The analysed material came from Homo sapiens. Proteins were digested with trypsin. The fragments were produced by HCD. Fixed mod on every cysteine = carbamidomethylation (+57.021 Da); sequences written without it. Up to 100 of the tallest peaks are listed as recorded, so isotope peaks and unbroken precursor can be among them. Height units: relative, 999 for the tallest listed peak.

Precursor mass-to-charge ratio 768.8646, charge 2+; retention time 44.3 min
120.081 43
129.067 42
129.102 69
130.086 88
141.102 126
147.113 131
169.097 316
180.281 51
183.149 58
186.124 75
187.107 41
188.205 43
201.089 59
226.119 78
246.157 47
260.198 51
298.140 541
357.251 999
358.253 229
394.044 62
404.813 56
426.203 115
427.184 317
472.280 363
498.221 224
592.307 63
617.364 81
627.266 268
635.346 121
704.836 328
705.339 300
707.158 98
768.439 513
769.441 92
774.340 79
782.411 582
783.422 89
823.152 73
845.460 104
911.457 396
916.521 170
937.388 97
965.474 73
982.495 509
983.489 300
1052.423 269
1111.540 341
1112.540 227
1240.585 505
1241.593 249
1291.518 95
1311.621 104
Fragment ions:
y1+ +K	147.113
y2+ +L	260.198
y3+ +P	357.251
y4+ +D	472.280
y5+ +Y	635.346
y6+ +F	782.411
y7+ +E	911.457
y8+ +A	982.495
y9+ +E	1111.540
y10+ +E	1240.585
y11+ +A	1311.621
y12++ +P	704.836
b2+ +GA	129.067
b3+ +P	226.119
b5+ +AE	426.203
y1-H2O+	129.102
y1-NH3+	130.086
y8-NH3+	965.474
internal AP-CO	141.102
internal AP	169.097
internal AE	201.089
internal PAE	298.140
internal PAEE	427.184
internal PAEEA	498.221
internal PAEEAE	627.266
Imm-F	120.081
y3+ 13C	358.253
y12++ 13C	705.339
y9+ 13C	1112.540
y10+ 13C	1241.593
Leading candidate: GAPAEEAEFYDPLK 99%
Share of listed intensity explained: 75%; Bond coverage: 12 of 13; Protein: Kelch-like protein 23 (KLHL23, Q8NBE8); Protein positions: 380-393; Precursor neutral mass: 1535.715 Da; Order not fixed by the main ion series: G1-A2